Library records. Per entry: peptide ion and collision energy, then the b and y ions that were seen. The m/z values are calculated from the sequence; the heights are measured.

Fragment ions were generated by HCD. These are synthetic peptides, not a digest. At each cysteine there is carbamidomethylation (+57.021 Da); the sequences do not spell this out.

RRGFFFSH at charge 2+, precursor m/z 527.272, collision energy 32
156.077	100	y1
243.109	8	y2
449.738	6	b7++
898.468	6	b7

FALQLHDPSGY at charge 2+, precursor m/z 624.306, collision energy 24
182.081	58	y1
219.113	99	b2
239.103	74	y2
326.135	9	y3
332.197	27	b3
413.216	2	b7++
423.187	49	y4
458.712	2	y8++
460.255	23	b4
461.743	4	b8++
505.259	27	b9++
515.254	80	y9++
533.769	28	b10++
538.214	25	y5
550.772	11	y10++
573.340	13	b5
675.273	40	y6
710.398	21	b6
788.357	62	y7
825.425	51	b7
916.416	68	y8
922.478	12	b8
1009.510	61	b9
1029.500	100	y9
1066.532	55	b10
1100.537	22	y10

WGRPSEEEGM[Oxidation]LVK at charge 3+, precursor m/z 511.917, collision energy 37
147.113	100	y1
246.181	52	y2
357.172	6	b6++
359.265	17	y3
400.209	6	b3
421.693	12	b7++
514.725	4	b9++
563.322	24	y5
645.822	5	y11++
674.332	43	y12++
692.365	18	y6
821.407	11	y7
971.422	6	b8
1028.443	7	b9

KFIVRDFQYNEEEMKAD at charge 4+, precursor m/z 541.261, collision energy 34
134.045	82	y1
205.082	13	y2
232.612	3	y4++
276.171	11	b2
322.716	2	b5++
333.177	82	y3
380.229	9	b6++
389.255	8	b3
453.763	28	b7++
464.217	59	y4
480.914	5	b11+++
517.793	100	b8++
593.260	49	y5
599.324	39	b9++
644.424	3	b5
656.346	30	b10++
720.867	17	b11++
722.303	18	y6
785.388	3	b12++
851.345	5	y7
1034.578	11	b8
1197.641	2	b9

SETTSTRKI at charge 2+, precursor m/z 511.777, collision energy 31
132.102	3	y1
217.082	60	b2
260.197	5	y2
302.692	2	y5++
318.130	12	b3
353.216	4	y6++
403.740	38	y7++
416.298	3	y3
446.230	4	b8++
468.261	6	y8++
517.346	15	y4
604.378	55	y5
705.425	59	y6
806.473	100	y7
891.453	4	b8

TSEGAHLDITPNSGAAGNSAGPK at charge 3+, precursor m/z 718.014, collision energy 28
147.113	2	y1
189.087	5	b2
244.166	7	y2
301.187	8	y3
318.130	1	b3
351.182	3	y8++
372.224	3	y4
386.701	3	y9++
406.183	3	b8++
415.212	2	y10++
458.728	2	y11++
459.256	4	y5
462.725	2	b9++
513.249	9	b10++
561.775	5	b11++
564.276	100	y13++
573.299	7	y6
583.247	6	b6
614.799	9	y14++
618.796	5	b12++
630.321	64	y7
662.312	9	b13++
690.823	7	b14++
696.331	10	b7
701.358	65	y8
726.342	7	b15++
772.395	20	y9
811.358	16	b8
829.416	38	y10
916.448	28	y11
924.442	25	b9
982.477	6	y21++
1025.490	66	b10
1030.491	12	y12
1127.544	12	y13
1236.585	4	b12

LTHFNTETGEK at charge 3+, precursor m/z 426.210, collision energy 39
147.113	100	y1
167.092	20	y3++
276.155	25	y2
333.177	51	y3
352.198	30	b3
434.225	76	y4
531.746	9	y9++
563.267	13	y5
613.309	10	b5
664.315	11	y6
778.358	8	y7

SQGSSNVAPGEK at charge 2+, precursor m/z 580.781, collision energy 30
216.098	51	b2
273.119	13	b3
430.230	82	y4
501.267	27	y5
600.335	6	y6
714.378	8	y7
801.410	22	y8
888.442	17	y9
945.464	100	y10

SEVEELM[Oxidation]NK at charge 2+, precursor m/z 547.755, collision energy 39
147.113	6	y1
217.082	100	b2
261.156	24	y2
316.150	7	b3
408.191	22	y3
521.275	17	y4
650.318	17	y5
779.360	18	y6
878.429	9	y7

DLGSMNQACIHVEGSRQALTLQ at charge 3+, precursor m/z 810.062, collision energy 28
147.076	100	y1
229.118	59	b2
260.160	27	y2
286.140	25	b3
361.208	7	y3
373.172	28	b4
669.860	11	y12++
806.417	22	y14++
841.936	31	y15++
905.965	23	y16++
962.987	63	y17++
973.543	12	y9
1028.507	45	y18++
1034.489	9	b19++
1072.023	22	y19++
1100.534	63	y20++
1102.585	21	y10
1141.554	11	b21++
1201.654	15	y11
1338.712	10	y12

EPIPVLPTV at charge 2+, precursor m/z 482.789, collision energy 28
118.086	58	y1
219.134	24	y2
316.187	100	y3
536.308	20	b5
625.392	14	y6
649.392	60	b6
847.492	16	b8

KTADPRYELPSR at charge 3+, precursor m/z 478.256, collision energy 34
175.119	6	y1
180.106	1	y3++
230.150	1	b2
262.151	1	y2
301.187	1	b3
335.188	1	b6++
359.204	2	y3
416.214	9	b4
460.751	1	y7++
472.288	2	y4
481.241	1	b8++
509.277	100	y8++
566.791	1	y9++
601.330	1	y5
602.309	1	y10++
652.833	4	y11++
764.394	3	y6

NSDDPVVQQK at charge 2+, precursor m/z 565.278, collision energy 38
147.113	100	y1
202.082	25	b2
275.171	21	y2
349.713	13	y6++
403.230	25	y3
502.298	46	y4
601.367	14	y5
698.420	85	y6
813.446	13	y7
928.473	12	y8

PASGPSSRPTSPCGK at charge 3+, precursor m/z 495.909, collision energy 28
147.113	2	y1
169.097	18	b2
204.134	2	y2
256.129	6	b3
313.151	3	b4
364.165	1	y3
370.688	2	b8++
373.679	1	y7++
461.218	3	y4
513.254	1	b11++
587.288	14	y11++
615.798	18	y12++
641.796	1	b13++
659.314	100	y13++
694.833	50	y14++
746.350	3	y7